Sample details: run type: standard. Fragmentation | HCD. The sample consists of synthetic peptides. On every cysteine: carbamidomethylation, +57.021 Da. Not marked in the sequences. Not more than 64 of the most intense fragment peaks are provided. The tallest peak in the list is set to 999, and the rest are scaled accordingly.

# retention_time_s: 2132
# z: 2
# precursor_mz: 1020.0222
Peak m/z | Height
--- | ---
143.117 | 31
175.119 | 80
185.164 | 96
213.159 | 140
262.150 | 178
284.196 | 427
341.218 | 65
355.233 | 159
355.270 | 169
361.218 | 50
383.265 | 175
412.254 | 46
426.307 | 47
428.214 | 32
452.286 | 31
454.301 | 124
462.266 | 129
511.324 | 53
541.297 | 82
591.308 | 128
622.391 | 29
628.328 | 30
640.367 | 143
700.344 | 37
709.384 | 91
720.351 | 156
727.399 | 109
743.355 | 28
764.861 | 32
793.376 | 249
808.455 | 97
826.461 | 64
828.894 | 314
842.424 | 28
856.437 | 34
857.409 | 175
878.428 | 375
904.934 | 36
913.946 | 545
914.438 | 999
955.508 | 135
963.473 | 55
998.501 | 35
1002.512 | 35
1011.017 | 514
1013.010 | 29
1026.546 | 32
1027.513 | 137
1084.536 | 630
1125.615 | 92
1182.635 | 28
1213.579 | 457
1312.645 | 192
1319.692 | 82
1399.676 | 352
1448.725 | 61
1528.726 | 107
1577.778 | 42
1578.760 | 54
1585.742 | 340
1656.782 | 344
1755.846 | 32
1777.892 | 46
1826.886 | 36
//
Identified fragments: 175.119 [y1], 185.164 [a2], 213.159 [b2], 262.150 [y2], 284.196 [b3], 341.218 [internal VAVA], 355.270 [a4], 361.218 [y3], 383.265 [b4], 426.307 [a5], 454.301 [b5], 462.266 [y4], 511.324 [b6], 591.308 [y5], 640.367 [b7], 700.344 [y13++], 709.384 [b8-H2O], 720.351 [y6], 727.399 [b8], 764.861 [y14++], 793.376 [y15++], 808.455 [b9-H2O], 826.461 [b9], 828.894 [y16++], 857.409 [y7], 878.428 [y17++], 904.934 [y18-H2O++], 913.946 [y18++], 914.438 [y8], 955.508 [b10], 963.473 [y19++], 1011.017 [p-H2O++], 1027.513 [y9], 1084.536 [y10], 1125.615 [b12], 1182.635 [b13], 1213.579 [y11], 1312.645 [y12], 1319.692 [b14], 1399.676 [y13], 1448.725 [b15], 1528.726 [y14], 1577.778 [b16], 1585.742 [y15], 1656.782 [y16], 1755.846 [y17], 1777.892 [b18], 1826.886 [y18]
Rank 1: LVAVAGESVEGLGHEETVSR (prob. 99%)
Mods: none; Monoisotopic mass: 2038.0331 Da; Intensity explained: 93%; Bond coverage: 19 of 19; Neutral mass: 2038.030 Da